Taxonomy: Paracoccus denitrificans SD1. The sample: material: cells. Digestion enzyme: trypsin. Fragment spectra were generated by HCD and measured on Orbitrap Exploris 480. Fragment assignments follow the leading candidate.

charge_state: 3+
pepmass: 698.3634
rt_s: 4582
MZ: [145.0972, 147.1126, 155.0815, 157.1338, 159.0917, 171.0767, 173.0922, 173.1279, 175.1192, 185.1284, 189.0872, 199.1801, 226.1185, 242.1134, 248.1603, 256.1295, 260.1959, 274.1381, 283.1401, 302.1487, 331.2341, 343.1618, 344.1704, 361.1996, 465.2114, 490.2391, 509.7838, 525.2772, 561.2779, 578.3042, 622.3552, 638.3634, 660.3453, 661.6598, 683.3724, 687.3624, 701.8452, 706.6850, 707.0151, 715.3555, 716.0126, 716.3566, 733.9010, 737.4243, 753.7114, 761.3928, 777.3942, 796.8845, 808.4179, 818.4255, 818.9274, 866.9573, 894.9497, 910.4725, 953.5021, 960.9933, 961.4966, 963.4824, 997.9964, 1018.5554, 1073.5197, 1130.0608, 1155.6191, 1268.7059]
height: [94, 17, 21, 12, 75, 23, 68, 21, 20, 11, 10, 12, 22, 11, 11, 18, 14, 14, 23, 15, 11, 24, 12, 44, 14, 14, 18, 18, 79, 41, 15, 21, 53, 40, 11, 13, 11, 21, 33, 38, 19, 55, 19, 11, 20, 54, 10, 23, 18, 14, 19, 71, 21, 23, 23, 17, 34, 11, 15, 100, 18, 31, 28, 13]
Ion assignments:
a2	145.0972
y1	147.1126
b2-H2O	155.0815
b2	173.0922
int(SPG)	242.1134
b3-H2O	256.1295
y2	260.1959
b3	274.1381
int(PGF)	302.1487
y3	331.2341
b4-H2O	343.1618
int(PGFY)	465.2114
y9^2	509.7838
int(FYLH)	561.2779
y10^2	578.3042
y5	622.3552
int(PGFYLH)	715.3555
y7	808.4179
y14^2	818.4255
y14^2+i	818.9274
y15^2	866.9573
y16^2	910.4725
y17^2	960.9933
y17^2+i	961.4966
y9	1018.5554
y10	1155.6191
y11	1268.7059
Likeliest peptide: TATSPGFYLHPLADYQALK
Certainty: 99%
Formula: C98H145N23O28
Calculated monoisotopic mass: 2092.0629 Da
Bonds covered: 12 of 18
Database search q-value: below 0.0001
Species: Paracoccus denitrificans
Precursor neutral mass: 2092.068 Da